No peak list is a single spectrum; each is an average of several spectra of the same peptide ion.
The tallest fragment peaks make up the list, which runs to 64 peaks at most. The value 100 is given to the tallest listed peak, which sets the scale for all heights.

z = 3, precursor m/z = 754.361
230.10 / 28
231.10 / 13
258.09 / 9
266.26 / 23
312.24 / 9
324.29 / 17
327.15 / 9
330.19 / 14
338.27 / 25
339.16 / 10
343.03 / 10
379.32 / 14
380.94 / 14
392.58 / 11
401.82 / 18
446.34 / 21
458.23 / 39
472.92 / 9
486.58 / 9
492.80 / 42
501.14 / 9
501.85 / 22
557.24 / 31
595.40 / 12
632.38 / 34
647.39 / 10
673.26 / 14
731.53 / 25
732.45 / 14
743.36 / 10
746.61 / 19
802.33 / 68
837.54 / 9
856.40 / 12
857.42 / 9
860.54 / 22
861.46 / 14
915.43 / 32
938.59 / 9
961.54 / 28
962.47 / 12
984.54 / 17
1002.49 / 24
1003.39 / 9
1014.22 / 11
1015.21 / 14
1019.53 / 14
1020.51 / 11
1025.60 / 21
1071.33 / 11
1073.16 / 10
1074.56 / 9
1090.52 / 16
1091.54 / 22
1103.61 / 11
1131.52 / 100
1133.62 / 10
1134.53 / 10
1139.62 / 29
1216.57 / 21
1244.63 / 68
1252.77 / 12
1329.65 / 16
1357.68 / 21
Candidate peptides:
- FAHSN(deam)GQLN(deam)DTLTEVADGTLR (90%)
PTMs: deamidation on N5 and deamidation on N9
Monoisotopic mass: 2260.0608 Da
Bonds covered: 8 of 20
Identified fragments: 446.34 y4, 632.38 y6, 731.53 y7, 860.54 y8, 961.54 y9, 1074.56 y10, 743.36 b7, 856.40 b8, 338.27 b3-H2O, 732.45 y7 isotope, 861.46 y8 isotope, 962.47 y9 isotope

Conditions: Source species: Escherichia coli. Peptides were fragmented with HCD. Expect fragment mass errors of up to 0.5 m/z.